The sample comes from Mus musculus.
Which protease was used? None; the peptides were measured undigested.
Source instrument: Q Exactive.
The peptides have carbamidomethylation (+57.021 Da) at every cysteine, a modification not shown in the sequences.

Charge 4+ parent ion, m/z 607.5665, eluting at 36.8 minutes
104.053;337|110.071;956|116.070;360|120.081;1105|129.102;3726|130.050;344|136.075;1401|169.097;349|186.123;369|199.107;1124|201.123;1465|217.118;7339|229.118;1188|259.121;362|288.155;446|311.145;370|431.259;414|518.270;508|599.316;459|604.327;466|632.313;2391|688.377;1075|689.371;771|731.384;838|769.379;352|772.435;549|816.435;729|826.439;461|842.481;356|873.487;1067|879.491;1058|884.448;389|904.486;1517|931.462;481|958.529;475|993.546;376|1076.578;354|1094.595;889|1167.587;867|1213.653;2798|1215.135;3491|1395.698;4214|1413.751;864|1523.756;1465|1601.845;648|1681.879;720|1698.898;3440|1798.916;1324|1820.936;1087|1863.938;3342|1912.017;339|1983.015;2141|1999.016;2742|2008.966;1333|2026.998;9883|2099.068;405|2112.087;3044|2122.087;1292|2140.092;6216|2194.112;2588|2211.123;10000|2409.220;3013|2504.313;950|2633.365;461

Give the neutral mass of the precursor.
From (m/z − 1.00728) × 4 we get 2426.237 Da.

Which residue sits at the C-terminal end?
Threonine, T.

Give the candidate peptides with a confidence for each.
IDSKKVAHGGTWDQPSRYIAPT (very strong)

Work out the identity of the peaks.
110.071 = Imm-H | 136.075 = Imm-Y | 169.097 = AP internal | 199.107 = y_2-18 | 201.123 = a_2 | 217.118 = y_2 | 229.118 = b_2 | 288.155 = y_3 | 688.377 = PSRYIA internal | 904.486 = y_8 | 993.546 = b_10 | 1076.578 = b_11-18 | 1094.595 = b_11 | 1395.698 = b_13 | 1523.756 = b_14 | 1863.938 = b_17 | 1999.016 = a_18 | 2026.998 = b_18 | 2112.087 = y_19 | 2122.087 = b_19-18 | 2140.092 = b_19 | 2194.112 = b_20-17 | 2211.123 = b_20

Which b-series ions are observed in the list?
b2, b10, b11, b13, b14, b17, b18, b19 and b20.

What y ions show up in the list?
y2, y3, y8 and y19.